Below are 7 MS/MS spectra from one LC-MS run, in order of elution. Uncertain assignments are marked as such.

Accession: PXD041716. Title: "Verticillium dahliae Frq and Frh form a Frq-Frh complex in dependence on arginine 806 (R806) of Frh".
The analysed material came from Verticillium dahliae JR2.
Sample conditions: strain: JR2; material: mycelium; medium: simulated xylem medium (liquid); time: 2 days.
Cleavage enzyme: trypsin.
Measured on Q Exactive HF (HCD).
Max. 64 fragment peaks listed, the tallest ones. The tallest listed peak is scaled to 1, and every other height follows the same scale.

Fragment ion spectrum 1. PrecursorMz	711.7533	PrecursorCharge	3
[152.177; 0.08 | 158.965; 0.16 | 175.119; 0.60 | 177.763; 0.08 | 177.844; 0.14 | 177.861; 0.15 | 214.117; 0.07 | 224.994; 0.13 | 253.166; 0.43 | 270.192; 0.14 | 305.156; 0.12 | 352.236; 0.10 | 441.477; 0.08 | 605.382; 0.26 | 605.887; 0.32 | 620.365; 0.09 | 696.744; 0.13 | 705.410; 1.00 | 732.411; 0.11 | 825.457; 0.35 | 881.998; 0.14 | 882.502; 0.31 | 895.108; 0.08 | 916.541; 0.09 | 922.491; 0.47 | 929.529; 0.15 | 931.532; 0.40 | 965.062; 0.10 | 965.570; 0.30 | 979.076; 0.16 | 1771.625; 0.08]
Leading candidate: IRVIWGKVTRPHGNSGVVR isolated at M+2 (confidence 90%)
Intensity explained: 72%
Bond coverage: 7 of 18
Precursor neutral mass: 2132.238 Da (M+2 peak)
Peak labels:
[152.177; 0.08 [none] | 158.965; 0.16 [none] | 175.119; 0.60 [y1] | 177.763; 0.08 [none] | 177.844; 0.14 [none] | 177.861; 0.15 [none] | 214.117; 0.07 [none] | 224.994; 0.13 [none] | 253.166; 0.43 [b2-NH3] | 270.192; 0.14 [b2] | 305.156; 0.12 [none] | 352.236; 0.10 [b3-NH3] | 441.477; 0.08 [none] | 605.382; 0.26 [b10++] | 605.887; 0.32 [b10++ isotope] | 620.365; 0.09 [none] | 696.744; 0.13 [none] | 705.410; 1.00 [prec-NH3+++] | 732.411; 0.11 [y14++] | 825.457; 0.35 [y15++] | 881.998; 0.14 [y16++] | 882.502; 0.31 [y16++ isotope] | 895.108; 0.08 [none] | 916.541; 0.09 [none] | 922.491; 0.47 [y9] | 929.529; 0.15 [b17++] | 931.532; 0.40 [y17++] | 965.062; 0.10 [none] | 965.570; 0.30 [none] | 979.076; 0.16 [b18++] | 1771.625; 0.08 [none]]

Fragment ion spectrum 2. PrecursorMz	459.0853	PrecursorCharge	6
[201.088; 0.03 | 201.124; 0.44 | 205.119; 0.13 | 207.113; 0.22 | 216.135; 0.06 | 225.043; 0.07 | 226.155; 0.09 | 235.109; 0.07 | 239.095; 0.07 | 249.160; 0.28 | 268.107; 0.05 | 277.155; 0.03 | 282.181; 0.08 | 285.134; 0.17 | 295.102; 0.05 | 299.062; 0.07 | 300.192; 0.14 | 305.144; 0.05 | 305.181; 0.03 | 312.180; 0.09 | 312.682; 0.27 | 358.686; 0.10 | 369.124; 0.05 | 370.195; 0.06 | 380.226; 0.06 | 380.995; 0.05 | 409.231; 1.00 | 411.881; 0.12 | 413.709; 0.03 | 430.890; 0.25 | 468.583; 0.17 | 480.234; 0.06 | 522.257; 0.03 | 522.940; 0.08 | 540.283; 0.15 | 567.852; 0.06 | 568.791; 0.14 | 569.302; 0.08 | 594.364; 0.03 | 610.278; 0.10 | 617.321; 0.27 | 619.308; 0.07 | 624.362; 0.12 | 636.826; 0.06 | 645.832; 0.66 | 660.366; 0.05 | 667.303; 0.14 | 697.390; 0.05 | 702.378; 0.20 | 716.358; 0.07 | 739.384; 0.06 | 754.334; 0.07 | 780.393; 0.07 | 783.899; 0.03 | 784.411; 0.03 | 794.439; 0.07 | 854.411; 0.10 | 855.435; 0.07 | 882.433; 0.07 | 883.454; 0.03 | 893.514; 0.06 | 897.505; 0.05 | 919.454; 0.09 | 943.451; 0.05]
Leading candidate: TVVAETKPALTAYLGPGPKDDSKPHR isolated at M+1 (confidence 99%)
Intensity explained: 72%
Bond coverage: 14 of 25
From protein: Phosphatidylethanolamine-binding protein (BJF96_g6221, A0A2J8FCZ7)
Location: 115-140
Precursor neutral mass: 2748.468 Da (M+1 peak)
Peak labels:
[201.088; 0.03 [int(AE)] | 201.124; 0.44 [b2] | 205.119; 0.13 [y3++] | 207.113; 0.22 [int(AY-CO)] | 216.135; 0.06 [int(SK)] | 225.043; 0.07 [none] | 226.155; 0.09 [int(KP)] | 235.109; 0.07 [int(AY)] | 239.095; 0.07 [none] | 249.160; 0.28 [int(YL-CO)] | 268.107; 0.05 [none] | 277.155; 0.03 [int(YL)] | 282.181; 0.08 [b3-H2O] | 285.134; 0.17 [none] | 295.102; 0.05 [none] | 299.062; 0.07 [none] | 300.192; 0.14 [b3] | 305.144; 0.05 [none] | 305.181; 0.03 [none] | 312.180; 0.09 [y2] | 312.682; 0.27 [y5++] | 358.686; 0.10 [none] | 369.124; 0.05 [none] | 370.195; 0.06 [y6++] | 380.226; 0.06 [int(PGPK)] | 380.995; 0.05 [none] | 409.231; 1.00 [y3] | 411.881; 0.12 [y11+++] | 413.709; 0.03 [none] | 430.890; 0.25 [y12+++] | 468.583; 0.17 [y13+++] | 480.234; 0.06 [none] | 522.257; 0.03 [none] | 522.940; 0.08 [y14+++] | 540.283; 0.15 [y9++] | 567.852; 0.06 [none] | 568.791; 0.14 [y10++] | 569.302; 0.08 [none] | 594.364; 0.03 [none] | 610.278; 0.10 [none] | 617.321; 0.27 [y11++] | 619.308; 0.07 [none] | 624.362; 0.12 [y5] | 636.826; 0.06 [y12-H2O++] | 645.832; 0.66 [y12++] | 660.366; 0.05 [none] | 667.303; 0.14 [none] | 697.390; 0.05 [none] | 702.378; 0.20 [y13++] | 716.358; 0.07 [none] | 739.384; 0.06 [y6] | 754.334; 0.07 [none] | 780.393; 0.07 [none] | 783.899; 0.03 [y14++] | 784.411; 0.03 [none] | 794.439; 0.07 [none] | 854.411; 0.10 [y7] | 855.435; 0.07 [none] | 882.433; 0.07 [none] | 883.454; 0.03 [none] | 893.514; 0.06 [none] | 897.505; 0.05 [b9] | 919.454; 0.09 [none] | 943.451; 0.05 [none]]

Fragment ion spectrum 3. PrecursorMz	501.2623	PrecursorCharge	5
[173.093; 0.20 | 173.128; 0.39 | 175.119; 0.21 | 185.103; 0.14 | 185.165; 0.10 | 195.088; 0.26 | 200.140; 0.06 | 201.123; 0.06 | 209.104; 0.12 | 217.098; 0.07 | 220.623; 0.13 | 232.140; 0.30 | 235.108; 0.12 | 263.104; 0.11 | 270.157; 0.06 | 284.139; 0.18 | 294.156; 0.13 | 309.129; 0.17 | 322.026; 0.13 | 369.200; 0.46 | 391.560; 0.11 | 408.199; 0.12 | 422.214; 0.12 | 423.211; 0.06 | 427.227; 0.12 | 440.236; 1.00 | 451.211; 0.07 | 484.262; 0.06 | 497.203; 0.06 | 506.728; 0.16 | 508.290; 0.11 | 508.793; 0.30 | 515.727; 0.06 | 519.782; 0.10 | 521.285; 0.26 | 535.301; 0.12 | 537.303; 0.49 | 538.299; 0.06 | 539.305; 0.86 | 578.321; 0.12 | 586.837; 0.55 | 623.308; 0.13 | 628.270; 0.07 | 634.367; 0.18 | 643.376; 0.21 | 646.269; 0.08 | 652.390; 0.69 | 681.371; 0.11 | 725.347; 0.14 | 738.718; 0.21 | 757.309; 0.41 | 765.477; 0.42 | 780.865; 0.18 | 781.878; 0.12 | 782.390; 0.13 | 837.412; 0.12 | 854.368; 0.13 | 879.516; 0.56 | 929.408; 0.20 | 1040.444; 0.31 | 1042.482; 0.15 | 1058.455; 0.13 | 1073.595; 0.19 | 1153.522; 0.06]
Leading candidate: SAEGDTSREPWIVGHNLLVAHGR isolated at M+1 (confidence 99%)
Intensity explained: 63%
Bond coverage: 15 of 22
From protein: beta-glucosidase (BJF96_g4595, A0A2J8ER79)
Location: 191-213
Precursor neutral mass: 2501.275 Da (M+1 peak)
Peak labels:
[173.093; 0.20 [none] | 173.128; 0.39 [none] | 175.119; 0.21 [y1] | 185.103; 0.14 [y3++] | 185.165; 0.10 [none] | 195.088; 0.26 [int(GH)] | 200.140; 0.06 [none] | 201.123; 0.06 [none] | 209.104; 0.12 [int(AH)] | 217.098; 0.07 [none] | 220.623; 0.13 [y4++] | 232.140; 0.30 [y2] | 235.108; 0.12 [none] | 263.104; 0.11 [none] | 270.157; 0.06 [y5++] | 284.139; 0.18 [int(PW)] | 294.156; 0.13 [int(VGH)] | 309.129; 0.17 [int(GHN)] | 322.026; 0.13 [none] | 369.200; 0.46 [y3] | 391.560; 0.11 [y11+++] | 408.199; 0.12 [int(VGHN)] | 422.214; 0.12 [int(GHNL)] | 423.211; 0.06 [y4-NH3] | 427.227; 0.12 [none] | 440.236; 1.00 [y4] | 451.211; 0.07 [none] | 484.262; 0.06 [none] | 497.203; 0.06 [none] | 506.728; 0.16 [none] | 508.290; 0.11 [none] | 508.793; 0.30 [y9++] | 515.727; 0.06 [b10++] | 519.782; 0.10 [none] | 521.285; 0.26 [none] | 535.301; 0.12 [none] | 537.303; 0.49 [y10++] | 538.299; 0.06 [none] | 539.305; 0.86 [y5] | 578.321; 0.12 [y11-NH3++] | 586.837; 0.55 [y11++] | 623.308; 0.13 [none] | 628.270; 0.07 [none] | 634.367; 0.18 [none] | 643.376; 0.21 [y12++] | 646.269; 0.08 [none] | 652.390; 0.69 [y6] | 681.371; 0.11 [y18+++] | 725.347; 0.14 [none] | 738.718; 0.21 [y20+++] | 757.309; 0.41 [none] | 765.477; 0.42 [y7] | 780.865; 0.18 [none] | 781.878; 0.12 [none] | 782.390; 0.13 [none] | 837.412; 0.12 [none] | 854.368; 0.13 [none] | 879.516; 0.56 [y8] | 929.408; 0.20 [none] | 1040.444; 0.31 [none] | 1042.482; 0.15 [none] | 1058.455; 0.13 [none] | 1073.595; 0.19 [y10] | 1153.522; 0.06 [none]]

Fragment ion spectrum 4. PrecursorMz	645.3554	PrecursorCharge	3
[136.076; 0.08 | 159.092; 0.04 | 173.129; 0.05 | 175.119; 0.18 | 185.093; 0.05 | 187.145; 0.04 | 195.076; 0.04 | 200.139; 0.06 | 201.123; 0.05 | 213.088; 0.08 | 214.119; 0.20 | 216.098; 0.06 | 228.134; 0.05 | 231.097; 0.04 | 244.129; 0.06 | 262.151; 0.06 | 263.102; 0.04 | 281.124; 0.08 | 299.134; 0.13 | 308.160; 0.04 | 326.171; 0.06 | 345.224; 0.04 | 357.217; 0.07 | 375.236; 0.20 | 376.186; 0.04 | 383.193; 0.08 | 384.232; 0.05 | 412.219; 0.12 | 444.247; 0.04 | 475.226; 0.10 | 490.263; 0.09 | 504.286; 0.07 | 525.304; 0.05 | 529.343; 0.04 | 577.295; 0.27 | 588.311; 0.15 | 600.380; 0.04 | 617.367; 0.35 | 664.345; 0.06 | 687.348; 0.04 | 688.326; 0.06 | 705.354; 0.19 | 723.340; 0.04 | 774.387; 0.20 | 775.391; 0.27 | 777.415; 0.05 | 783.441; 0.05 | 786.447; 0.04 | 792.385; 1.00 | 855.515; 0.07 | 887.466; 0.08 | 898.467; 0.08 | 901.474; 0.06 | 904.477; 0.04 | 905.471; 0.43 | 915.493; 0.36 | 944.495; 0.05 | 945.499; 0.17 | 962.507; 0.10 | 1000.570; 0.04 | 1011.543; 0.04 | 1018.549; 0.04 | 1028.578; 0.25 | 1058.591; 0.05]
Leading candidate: KDFLLPSNIISQSDLSR isolated at M+1 (confidence 99%)
Intensity explained: 65%
Bond coverage: 12 of 16
Precursor neutral mass: 1933.044 Da (M+1 peak)
Peak labels:
[136.076; 0.08 [none] | 159.092; 0.04 [none] | 173.129; 0.05 [int(IS-CO)] | 175.119; 0.18 [y1] | 185.093; 0.05 [int(PS)] | 187.145; 0.04 [none] | 195.076; 0.04 [none] | 200.139; 0.06 [int(NI-CO)] | 201.123; 0.05 [int(IS)] | 213.088; 0.08 [none] | 214.119; 0.20 [none] | 216.098; 0.06 [int(SQ)] | 228.134; 0.05 [int(NI)] | 231.097; 0.04 [none] | 244.129; 0.06 [b2] | 262.151; 0.06 [y2] | 263.102; 0.04 [int(DF)] | 281.124; 0.08 [int(PSN-H2O)] | 299.134; 0.13 [int(PSN)] | 308.160; 0.04 [none] | 326.171; 0.06 [none] | 345.224; 0.04 [none] | 357.217; 0.07 [none] | 375.236; 0.20 [y3] | 376.186; 0.04 [int(DFL)] | 383.193; 0.08 [none] | 384.232; 0.05 [none] | 412.219; 0.12 [int(LPSN)] | 444.247; 0.04 [none] | 475.226; 0.10 [none] | 490.263; 0.09 [y4] | 504.286; 0.07 [b4] | 525.304; 0.05 [int(PSNII)] | 529.343; 0.04 [none] | 577.295; 0.27 [y5] | 588.311; 0.15 [none] | 600.380; 0.04 [none] | 617.367; 0.35 [b5] | 664.345; 0.06 [none] | 687.348; 0.04 [y6-H2O] | 688.326; 0.06 [y6-NH3] | 705.354; 0.19 [y6] | 723.340; 0.04 [none] | 774.387; 0.20 [none] | 775.391; 0.27 [none] | 777.415; 0.05 [none] | 783.441; 0.05 [b7-H2O] | 786.447; 0.04 [none] | 792.385; 1.00 [y7] | 855.515; 0.07 [none] | 887.466; 0.08 [y8-H2O] | 898.467; 0.08 [b8-NH3] | 901.474; 0.06 [none] | 904.477; 0.04 [none] | 905.471; 0.43 [y8] | 915.493; 0.36 [b8] | 944.495; 0.05 [none] | 945.499; 0.17 [none] | 962.507; 0.10 [none] | 1000.570; 0.04 [none] | 1011.543; 0.04 [b9-NH3] | 1018.549; 0.04 [y9] | 1028.578; 0.25 [b9] | 1058.591; 0.05 [none]]

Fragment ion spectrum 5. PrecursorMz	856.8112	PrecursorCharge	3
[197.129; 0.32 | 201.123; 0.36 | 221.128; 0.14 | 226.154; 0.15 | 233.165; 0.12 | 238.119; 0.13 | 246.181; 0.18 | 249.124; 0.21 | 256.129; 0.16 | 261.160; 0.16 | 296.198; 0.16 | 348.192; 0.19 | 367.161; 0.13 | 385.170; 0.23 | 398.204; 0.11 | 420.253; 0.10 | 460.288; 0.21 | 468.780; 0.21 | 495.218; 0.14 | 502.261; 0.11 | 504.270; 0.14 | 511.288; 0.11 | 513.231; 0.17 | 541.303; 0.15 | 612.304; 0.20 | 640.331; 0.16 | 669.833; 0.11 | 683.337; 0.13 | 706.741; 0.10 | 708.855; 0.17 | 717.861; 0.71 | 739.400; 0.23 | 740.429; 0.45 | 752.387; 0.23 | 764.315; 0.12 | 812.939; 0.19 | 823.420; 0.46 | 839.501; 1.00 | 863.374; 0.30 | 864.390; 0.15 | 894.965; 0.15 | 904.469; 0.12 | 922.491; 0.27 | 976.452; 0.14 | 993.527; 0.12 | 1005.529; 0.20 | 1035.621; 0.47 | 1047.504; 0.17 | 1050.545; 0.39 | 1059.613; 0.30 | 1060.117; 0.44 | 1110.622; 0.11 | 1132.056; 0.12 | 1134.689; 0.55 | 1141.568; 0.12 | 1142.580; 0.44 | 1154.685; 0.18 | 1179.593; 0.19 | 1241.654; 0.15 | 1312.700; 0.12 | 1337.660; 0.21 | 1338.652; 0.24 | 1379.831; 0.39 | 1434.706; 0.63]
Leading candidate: [Carbamidomethyl]-KLAIAADVPVVPGTEGAVATFEEVK (confidence 10%); or K[Carbamidomethyl]LAIAADVPVVPGTEGAVATFEEVK (confidence 10%); or KLAIAAD[Carbamidomethyl]VPVVPGTEGAVATFEEVK (confidence 5%)
Localization is not certain.
Precursor neutral mass: 2567.412 Da
Peak labels for the first candidate:
[197.129; 0.32 [int(VP)] | 201.123; 0.36 [none] | 221.128; 0.14 [int(TF-CO)] | 226.154; 0.15 [none] | 233.165; 0.12 [b4-H2O++] | 238.119; 0.13 [int(PGT-H2O)] | 246.181; 0.18 [y2] | 249.124; 0.21 [int(TF)] | 256.129; 0.16 [int(PGT)] | 261.160; 0.16 [none] | 296.198; 0.16 [int(VPV)] | 348.192; 0.19 [none] | 367.161; 0.13 [none] | 385.170; 0.23 [int(PGTE)] | 398.204; 0.11 [none] | 420.253; 0.10 [b8++] | 460.288; 0.21 [none] | 468.780; 0.21 [b9++] | 495.218; 0.14 [none] | 502.261; 0.11 [none] | 504.270; 0.14 [y4] | 511.288; 0.11 [none] | 513.231; 0.17 [int(PGTEGA)] | 541.303; 0.15 [none] | 612.304; 0.20 [none] | 640.331; 0.16 [none] | 669.833; 0.11 [none] | 683.337; 0.13 [none] | 706.741; 0.10 [none] | 708.855; 0.17 [y14-H2O++] | 717.861; 0.71 [y14++] | 739.400; 0.23 [none] | 740.429; 0.45 [b7] | 752.387; 0.23 [y6] | 764.315; 0.12 [none] | 812.939; 0.19 [none] | 823.420; 0.46 [y7] | 839.501; 1.00 [b8] | 863.374; 0.30 [none] | 864.390; 0.15 [none] | 894.965; 0.15 [none] | 904.469; 0.12 [none] | 922.491; 0.27 [y8] | 976.452; 0.14 [none] | 993.527; 0.12 [y9] | 1005.529; 0.20 [none] | 1035.621; 0.47 [b10] | 1047.504; 0.17 [none] | 1050.545; 0.39 [y10] | 1059.613; 0.30 [none] | 1060.117; 0.44 [none] | 1110.622; 0.11 [none] | 1132.056; 0.12 [none] | 1134.689; 0.55 [b11] | 1141.568; 0.12 [none] | 1142.580; 0.44 [none] | 1154.685; 0.18 [none] | 1179.593; 0.19 [y11] | 1241.654; 0.15 [none] | 1312.700; 0.12 [none] | 1337.660; 0.21 [y13] | 1338.652; 0.24 [y13 isotope] | 1379.831; 0.39 [none] | 1434.706; 0.63 [y14]]

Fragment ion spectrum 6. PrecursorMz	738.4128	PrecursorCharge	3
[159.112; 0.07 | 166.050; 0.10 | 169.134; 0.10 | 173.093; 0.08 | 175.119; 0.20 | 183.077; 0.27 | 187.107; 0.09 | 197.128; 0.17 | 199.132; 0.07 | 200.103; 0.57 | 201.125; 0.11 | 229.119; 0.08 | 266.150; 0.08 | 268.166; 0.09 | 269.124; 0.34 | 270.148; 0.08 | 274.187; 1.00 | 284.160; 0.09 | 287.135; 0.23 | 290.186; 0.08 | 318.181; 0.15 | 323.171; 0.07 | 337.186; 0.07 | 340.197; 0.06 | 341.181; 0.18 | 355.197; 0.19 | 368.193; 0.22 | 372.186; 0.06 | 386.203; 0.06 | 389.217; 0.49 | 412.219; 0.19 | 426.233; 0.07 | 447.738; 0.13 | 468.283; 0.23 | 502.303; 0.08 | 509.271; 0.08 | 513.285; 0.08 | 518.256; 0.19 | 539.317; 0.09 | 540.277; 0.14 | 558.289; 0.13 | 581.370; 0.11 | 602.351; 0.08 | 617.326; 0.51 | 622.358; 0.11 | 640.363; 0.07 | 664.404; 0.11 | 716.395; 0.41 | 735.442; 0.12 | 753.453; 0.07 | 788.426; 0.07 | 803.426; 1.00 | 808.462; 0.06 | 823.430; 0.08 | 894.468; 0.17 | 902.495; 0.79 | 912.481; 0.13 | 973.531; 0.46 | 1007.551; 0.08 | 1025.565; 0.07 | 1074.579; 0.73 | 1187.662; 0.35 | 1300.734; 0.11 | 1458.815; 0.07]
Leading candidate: AQSVTAPVSAIITAVSVVEDVR isolated at M+1 (confidence 99%)
Intensity explained: 82%
Bond coverage: 17 of 21
Precursor neutral mass: 2212.217 Da (M+1 peak)
Peak labels:
[159.112; 0.07 [int(SV-CO)] | 166.050; 0.10 [none] | 169.134; 0.10 [int(PV-CO)] | 173.093; 0.08 [int(TA)] | 175.119; 0.20 [y1] | 183.077; 0.27 [b2-NH3] | 187.107; 0.09 [int(SV)] | 197.128; 0.17 [int(PV)] | 199.132; 0.07 [none] | 200.103; 0.57 [b2] | 201.125; 0.11 [int(VT)] | 229.119; 0.08 [int(VE)] | 266.150; 0.08 [int(PVS-H2O)] | 268.166; 0.09 [int(APV)] | 269.124; 0.34 [b3-H2O] | 270.148; 0.08 [int(TAP)] | 274.187; 1.00 [y2] | 284.160; 0.09 [int(PVS)] | 287.135; 0.23 [b3] | 290.186; 0.08 [none] | 318.181; 0.15 [none] | 323.171; 0.07 [none] | 337.186; 0.07 [none] | 340.197; 0.06 [none] | 341.181; 0.18 [none] | 355.197; 0.19 [int(APVS)] | 368.193; 0.22 [b4-H2O] | 372.186; 0.06 [y3-NH3] | 386.203; 0.06 [b4] | 389.217; 0.49 [y3] | 412.219; 0.19 [none] | 426.233; 0.07 [none] | 447.738; 0.13 [none] | 468.283; 0.23 [int(PVSAI)] | 502.303; 0.08 [none] | 509.271; 0.08 [none] | 513.285; 0.08 [none] | 518.256; 0.19 [y4] | 539.317; 0.09 [none] | 540.277; 0.14 [b6-H2O] | 558.289; 0.13 [b6] | 581.370; 0.11 [int(PVSAII)] | 602.351; 0.08 [none] | 617.326; 0.51 [y5] | 622.358; 0.11 [none] | 640.363; 0.07 [none] | 664.404; 0.11 [none] | 716.395; 0.41 [y6] | 735.442; 0.12 [none] | 753.453; 0.07 [none] | 788.426; 0.07 [none] | 803.426; 1.00 [y7] | 808.462; 0.06 [none] | 823.430; 0.08 [b9-H2O] | 894.468; 0.17 [b10-H2O] | 902.495; 0.79 [y8] | 912.481; 0.13 [b10] | 973.531; 0.46 [y9] | 1007.551; 0.08 [b11-H2O] | 1025.565; 0.07 [b11] | 1074.579; 0.73 [y10] | 1187.662; 0.35 [y11] | 1300.734; 0.11 [none] | 1458.815; 0.07 [y14]]

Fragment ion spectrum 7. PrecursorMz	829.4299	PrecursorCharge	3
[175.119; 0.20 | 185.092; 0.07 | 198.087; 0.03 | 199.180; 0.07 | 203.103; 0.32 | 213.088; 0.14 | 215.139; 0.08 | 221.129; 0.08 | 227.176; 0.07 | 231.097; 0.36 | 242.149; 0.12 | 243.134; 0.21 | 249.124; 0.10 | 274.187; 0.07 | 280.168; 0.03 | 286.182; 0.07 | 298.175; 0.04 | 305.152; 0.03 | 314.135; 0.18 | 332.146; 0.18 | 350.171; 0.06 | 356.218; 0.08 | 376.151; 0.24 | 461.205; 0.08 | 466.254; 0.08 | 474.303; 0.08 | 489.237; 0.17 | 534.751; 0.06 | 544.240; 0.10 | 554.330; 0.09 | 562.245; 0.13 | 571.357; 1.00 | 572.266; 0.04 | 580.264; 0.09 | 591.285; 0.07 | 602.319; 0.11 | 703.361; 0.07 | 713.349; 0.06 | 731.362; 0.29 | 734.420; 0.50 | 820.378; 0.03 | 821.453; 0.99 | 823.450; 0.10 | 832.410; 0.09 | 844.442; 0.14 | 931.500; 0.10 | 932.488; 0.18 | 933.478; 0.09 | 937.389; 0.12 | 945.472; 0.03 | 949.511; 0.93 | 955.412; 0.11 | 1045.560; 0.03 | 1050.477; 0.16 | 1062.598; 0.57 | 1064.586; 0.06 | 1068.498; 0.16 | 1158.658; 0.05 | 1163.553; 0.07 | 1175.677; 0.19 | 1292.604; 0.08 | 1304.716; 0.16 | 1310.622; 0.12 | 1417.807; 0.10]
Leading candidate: TETFTPDYILEIIQSYPSLVR isolated at M+1 (confidence 99%)
Intensity explained: 90%
Bond coverage: 15 of 20
Precursor neutral mass: 2485.268 Da (M+1 peak)
Peak labels:
[175.119; 0.20 [y1] | 185.092; 0.07 [int(PS)] | 198.087; 0.03 [none] | 199.180; 0.07 [int(IL-CO)] | 203.103; 0.32 [a2] | 213.088; 0.14 [b2-H2O] | 215.139; 0.08 [int(LE-CO)] | 221.129; 0.08 [int(TF-CO)] | 227.176; 0.07 [int(IL)] | 231.097; 0.36 [b2] | 242.149; 0.12 [int(IQ)] | 243.134; 0.21 [int(LE)] | 249.124; 0.10 [int(TF)] | 274.187; 0.07 [y2] | 280.168; 0.03 [int(PSL-H2O)] | 286.182; 0.07 [y5++] | 298.175; 0.04 [int(PSL)] | 305.152; 0.03 [none] | 314.135; 0.18 [b3-H2O] | 332.146; 0.18 [b3] | 350.171; 0.06 [int(TFT)] | 356.218; 0.08 [int(ILE)] | 376.151; 0.24 [int(PDY)] | 461.205; 0.08 [b4-H2O] | 466.254; 0.08 [y8-H2O++] | 474.303; 0.08 [y4] | 489.237; 0.17 [int(PDYI)] | 534.751; 0.06 [none] | 544.240; 0.10 [none] | 554.330; 0.09 [y5-NH3] | 562.245; 0.13 [b5-H2O] | 571.357; 1.00 [y5] | 572.266; 0.04 [none] | 580.264; 0.09 [b5] | 591.285; 0.07 [none] | 602.319; 0.11 [int(PDYIL)] | 703.361; 0.07 [none] | 713.349; 0.06 [none] | 731.362; 0.29 [int(PDYILE)] | 734.420; 0.50 [y6] | 820.378; 0.03 [none] | 821.453; 0.99 [y7] | 823.450; 0.10 [none] | 832.410; 0.09 [none] | 844.442; 0.14 [none] | 931.500; 0.10 [y8-H2O] | 932.488; 0.18 [y8-NH3] | 933.478; 0.09 [none] | 937.389; 0.12 [b8-H2O] | 945.472; 0.03 [none] | 949.511; 0.93 [y8] | 955.412; 0.11 [b8] | 1045.560; 0.03 [y9-NH3] | 1050.477; 0.16 [b9-H2O] | 1062.598; 0.57 [y9] | 1064.586; 0.06 [none] | 1068.498; 0.16 [b9] | 1158.658; 0.05 [y10-NH3] | 1163.553; 0.07 [b10-H2O] | 1175.677; 0.19 [y10] | 1292.604; 0.08 [b11-H2O] | 1304.716; 0.16 [y11] | 1310.622; 0.12 [b11] | 1417.807; 0.10 [y12]]